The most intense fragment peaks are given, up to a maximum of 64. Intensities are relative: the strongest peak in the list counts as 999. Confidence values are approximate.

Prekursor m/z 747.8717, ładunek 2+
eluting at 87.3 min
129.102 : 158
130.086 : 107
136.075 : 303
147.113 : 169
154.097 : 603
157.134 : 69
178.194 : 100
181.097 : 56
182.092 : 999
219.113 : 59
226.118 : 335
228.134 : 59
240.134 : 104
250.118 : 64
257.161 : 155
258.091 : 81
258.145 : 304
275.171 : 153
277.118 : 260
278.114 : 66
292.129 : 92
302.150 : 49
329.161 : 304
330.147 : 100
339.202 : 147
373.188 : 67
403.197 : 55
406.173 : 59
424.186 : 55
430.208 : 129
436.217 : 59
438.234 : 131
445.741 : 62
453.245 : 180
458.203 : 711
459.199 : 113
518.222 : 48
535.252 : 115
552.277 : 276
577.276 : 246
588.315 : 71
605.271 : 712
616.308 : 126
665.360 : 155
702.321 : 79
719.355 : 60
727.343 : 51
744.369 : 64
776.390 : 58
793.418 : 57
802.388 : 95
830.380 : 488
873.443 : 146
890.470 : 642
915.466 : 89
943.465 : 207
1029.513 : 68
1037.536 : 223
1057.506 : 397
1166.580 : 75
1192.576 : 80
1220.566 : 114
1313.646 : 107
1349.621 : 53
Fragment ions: -
Matches: no confident match

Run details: The sample was obtained from Homo sapiens. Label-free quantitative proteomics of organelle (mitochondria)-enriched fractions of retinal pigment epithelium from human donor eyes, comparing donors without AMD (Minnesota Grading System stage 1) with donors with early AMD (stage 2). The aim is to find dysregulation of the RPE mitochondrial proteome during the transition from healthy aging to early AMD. Sample details: material: retinal pigment epithelium, organelle-enriched fraction; clinical group: early AMD (Minnesota Grading System stage 2). Digestion: trypsin. Instrument for these spectra: Orbitrap Fusion Lumos.